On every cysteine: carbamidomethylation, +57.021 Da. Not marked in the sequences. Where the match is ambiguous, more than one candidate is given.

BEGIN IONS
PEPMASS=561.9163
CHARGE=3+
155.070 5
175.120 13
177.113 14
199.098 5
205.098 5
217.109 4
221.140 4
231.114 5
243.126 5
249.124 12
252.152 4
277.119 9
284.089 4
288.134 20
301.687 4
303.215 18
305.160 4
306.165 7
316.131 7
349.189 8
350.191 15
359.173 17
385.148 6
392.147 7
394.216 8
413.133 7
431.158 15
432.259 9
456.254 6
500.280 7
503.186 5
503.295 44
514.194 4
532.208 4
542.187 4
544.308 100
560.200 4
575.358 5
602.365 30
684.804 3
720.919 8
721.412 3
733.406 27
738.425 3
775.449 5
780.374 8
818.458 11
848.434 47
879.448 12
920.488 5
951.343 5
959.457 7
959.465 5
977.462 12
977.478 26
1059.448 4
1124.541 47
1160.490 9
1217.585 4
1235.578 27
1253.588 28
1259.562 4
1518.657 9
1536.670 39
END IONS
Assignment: FN(-17.03)ADEFEDMVAEKR (0.70)
Precursor neutral mass: 1682.727 Da
Identified fragments: 175.120 y1, 249.124 internal EF-CO, 252.152 y4^2, 277.119 internal EF, 284.089 internal N(-17.03)AD, 288.134 a3, 301.687 y5^2, 303.215 y2, 316.131 b3, 392.147 internal DEF, 413.133 internal N(-17.03)ADE, 431.158 b4, 432.259 y3, 503.295 y4, 532.208 a5, 542.187 b5-H2O, 560.200 b5, 602.365 y5, 733.406 y6, 848.434 y7, 951.343 b8, 959.465 y8-H2O, 977.478 y8, 1124.541 y9, 1235.578 y10-H2O, 1253.588 y10, 1518.657 y13-H2O, 1536.670 y13

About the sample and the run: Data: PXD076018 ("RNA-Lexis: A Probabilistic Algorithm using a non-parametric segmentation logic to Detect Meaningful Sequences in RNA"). organism=Homo sapiens. Digestion of the proteins employed trypsin. Data acquired on Orbitrap Exploris 480. Fragment m/z values are singly charged equivalents where a charge could be assigned, and as recorded otherwise.